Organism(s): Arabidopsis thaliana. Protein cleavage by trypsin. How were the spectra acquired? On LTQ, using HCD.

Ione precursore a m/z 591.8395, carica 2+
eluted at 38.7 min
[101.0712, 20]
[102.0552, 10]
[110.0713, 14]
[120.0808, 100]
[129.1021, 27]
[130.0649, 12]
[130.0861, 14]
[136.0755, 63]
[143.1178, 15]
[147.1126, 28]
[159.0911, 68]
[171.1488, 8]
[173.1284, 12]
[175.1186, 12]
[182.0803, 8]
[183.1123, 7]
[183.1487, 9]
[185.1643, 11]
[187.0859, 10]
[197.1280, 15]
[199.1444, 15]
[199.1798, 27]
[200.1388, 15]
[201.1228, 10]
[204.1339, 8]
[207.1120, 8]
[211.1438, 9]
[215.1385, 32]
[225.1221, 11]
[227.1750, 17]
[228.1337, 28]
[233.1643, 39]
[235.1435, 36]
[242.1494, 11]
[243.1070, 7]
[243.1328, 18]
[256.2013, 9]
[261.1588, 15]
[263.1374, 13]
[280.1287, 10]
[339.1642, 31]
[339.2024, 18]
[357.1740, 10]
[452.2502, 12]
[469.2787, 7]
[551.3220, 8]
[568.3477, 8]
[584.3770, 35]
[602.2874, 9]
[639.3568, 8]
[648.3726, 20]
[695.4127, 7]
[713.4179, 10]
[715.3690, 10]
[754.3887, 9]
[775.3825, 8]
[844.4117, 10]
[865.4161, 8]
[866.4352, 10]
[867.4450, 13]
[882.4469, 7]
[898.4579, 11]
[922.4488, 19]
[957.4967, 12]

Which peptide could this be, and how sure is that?
ELNLEPLQVK [0.99]

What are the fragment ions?
584.3770 is y5, 215.1385 is a2, 339.1642 is b3-H2O, 147.1126 is y1, 129.1021 is y1-H2O, 101.0712 is imm Q, 243.1328 is b2, 130.0861 is y1-NH3, 452.2502 is b4-H2O, 225.1221 is b2-H2O, 357.1740 is b3, 713.4179 is y6, 102.0552 is a1, 695.4127 is y6-H2O